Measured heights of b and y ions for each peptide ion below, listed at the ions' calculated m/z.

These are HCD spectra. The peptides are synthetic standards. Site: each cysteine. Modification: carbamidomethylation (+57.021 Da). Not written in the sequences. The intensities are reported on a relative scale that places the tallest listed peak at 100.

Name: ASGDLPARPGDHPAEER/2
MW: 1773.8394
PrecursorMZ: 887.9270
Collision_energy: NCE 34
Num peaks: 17
175.119 22 y1
304.162 26 y2
331.125 8 b4
444.209 4 b5
504.241 4 y4
601.294 11 y5
666.326 4 y12^2
671.829 3 b14^2
722.868 97 y13^2
738.353 100 y6
768.400 9 b8
800.871 3 b16^2
1007.454 21 y9
1037.501 93 b11
1174.560 12 b12
1471.692 9 b15
1600.735 3 b16

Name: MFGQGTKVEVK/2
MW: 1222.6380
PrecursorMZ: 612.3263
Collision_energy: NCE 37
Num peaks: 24
147.113 89 y1
246.181 82 y2
279.116 67 b2
336.138 29 b3
375.224 20 y3
380.732 5 y7^2
425.218 2 b8^2
444.761 4 y8^2
464.196 5 b4
473.272 33 y9^2
474.292 32 y4
521.218 2 b5
546.806 31 y10^2
602.387 20 y5
622.265 3 b6
703.435 14 y6
750.360 4 b7
760.456 77 y7
849.429 12 b8
888.515 7 y8
945.536 100 y9
978.471 16 b9
1077.540 4 b10
1092.605 21 y10

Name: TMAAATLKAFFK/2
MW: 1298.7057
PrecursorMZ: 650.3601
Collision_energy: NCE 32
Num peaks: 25
147.113 18 y1
233.095 100 b2
294.181 17 y2
304.133 66 b3
375.170 17 b4
427.760 6 y7^2
441.250 11 y3
446.207 4 b5
463.279 11 y8^2
498.797 18 y9^2
512.287 27 y4
534.316 48 y10^2
547.254 2 b6
599.836 16 y11^2
640.382 25 y5
660.339 2 b7
753.466 21 y6
854.513 44 y7
859.471 7 b9
925.551 54 y8
996.588 50 y9
1006.539 6 b10
1067.625 84 y10
1153.607 2 b11
1198.665 2 y11

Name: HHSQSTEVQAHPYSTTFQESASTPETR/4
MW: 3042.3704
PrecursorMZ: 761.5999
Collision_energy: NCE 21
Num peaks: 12
502.262 20 y4
603.310 8 y5
689.649 8 b18^3
690.342 36 y6
732.663 16 b19^3
761.674 100 b20^3
848.411 12 y8
896.406 20 b16^2
969.940 16 b17^2
977.453 8 y9
1033.969 12 b18^2
1034.465 12 b9

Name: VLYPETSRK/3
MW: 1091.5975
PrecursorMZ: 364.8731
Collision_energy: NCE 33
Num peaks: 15
147.113 4 y1
213.160 9 b2
246.150 1 y4^2
303.214 3 y2
310.672 1 y5^2
359.198 100 y6^2
376.223 1 b3
390.246 11 y3
440.730 6 y7^2
473.276 4 b4
491.294 71 y4
602.318 13 b5
620.336 78 y5
717.389 83 y6
880.452 2 y7

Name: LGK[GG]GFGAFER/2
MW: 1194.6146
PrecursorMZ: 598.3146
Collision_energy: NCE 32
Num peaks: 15
171.113 2 b2
175.119 8 y1
304.162 4 y2
413.251 28 b3
451.230 7 y3
470.272 3 b4
513.262 25 y8^2
522.267 5 y4
541.773 12 y9^2
579.289 29 y5
617.341 4 b5
726.357 22 y6
783.378 100 y7
1025.516 8 y8
1082.538 14 y9

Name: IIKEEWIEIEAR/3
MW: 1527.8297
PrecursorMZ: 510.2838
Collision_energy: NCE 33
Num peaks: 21
175.119 12 y1
227.175 7 b2
244.645 3 y4^2
246.156 42 y2
355.270 1 b3
365.708 1 y6^2
375.199 31 y3
400.221 4 b6^2
484.313 4 b4
488.283 52 y4
613.356 7 b5
617.325 100 y5
651.838 14 y10^2
708.380 3 y11^2
730.409 15 y6
799.435 21 b6
912.519 3 b7
916.489 3 y7
1041.562 2 b8
1045.531 4 y8
1174.574 5 y9